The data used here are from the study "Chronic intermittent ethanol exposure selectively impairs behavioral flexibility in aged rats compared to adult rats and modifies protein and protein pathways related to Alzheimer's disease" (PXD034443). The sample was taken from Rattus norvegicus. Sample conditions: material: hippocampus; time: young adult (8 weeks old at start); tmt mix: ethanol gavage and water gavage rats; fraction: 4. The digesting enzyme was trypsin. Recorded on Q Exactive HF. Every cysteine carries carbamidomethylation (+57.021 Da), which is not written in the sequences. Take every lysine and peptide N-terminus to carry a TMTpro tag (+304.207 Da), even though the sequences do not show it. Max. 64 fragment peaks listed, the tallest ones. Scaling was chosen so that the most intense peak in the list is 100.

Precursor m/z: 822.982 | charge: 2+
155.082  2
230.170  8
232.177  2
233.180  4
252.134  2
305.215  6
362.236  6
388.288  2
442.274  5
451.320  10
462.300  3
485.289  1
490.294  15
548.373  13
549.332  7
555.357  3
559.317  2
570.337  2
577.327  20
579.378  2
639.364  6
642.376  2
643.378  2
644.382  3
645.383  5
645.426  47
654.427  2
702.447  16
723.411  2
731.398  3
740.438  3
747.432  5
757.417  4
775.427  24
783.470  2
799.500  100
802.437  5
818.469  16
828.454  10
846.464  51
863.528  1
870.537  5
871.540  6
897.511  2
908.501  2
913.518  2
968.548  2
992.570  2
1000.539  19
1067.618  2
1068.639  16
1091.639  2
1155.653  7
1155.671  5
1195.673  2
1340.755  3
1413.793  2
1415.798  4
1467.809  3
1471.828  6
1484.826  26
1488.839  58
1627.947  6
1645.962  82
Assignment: GQSPTAPGPPK
Chance of being right: 99%
Formula: C61[13C]14H123N15[15N]4O21; Bonds covered: 9 of 10; Source protein: Microtubule-associated protein 6 (Map6, Q63560); Location: 679-689; Taxon: Rattus norvegicus; Order not fixed by the main ion series: P4-T5
Fragment ions: {"451.320": "y1", "548.373": "y2", "645.426": "y3", "702.447": "y4", "799.500": "y5", "870.537": "y6", "1068.639": "y8", "1155.671": "y9", "362.236": "b1", "490.294": "b2", "577.327": "b3", "775.427": "b5", "846.464": "b6", "1000.539": "b8", "559.317": "b3-H2O", "757.417": "b5-H2O", "828.454": "b6-H2O", "462.300": "a2", "549.332": "a3", "747.432": "a5", "818.469": "a6", "155.082": "int PG", "252.134": "int PGP", "305.215": "intact tag", "871.540": "y6 iso1"}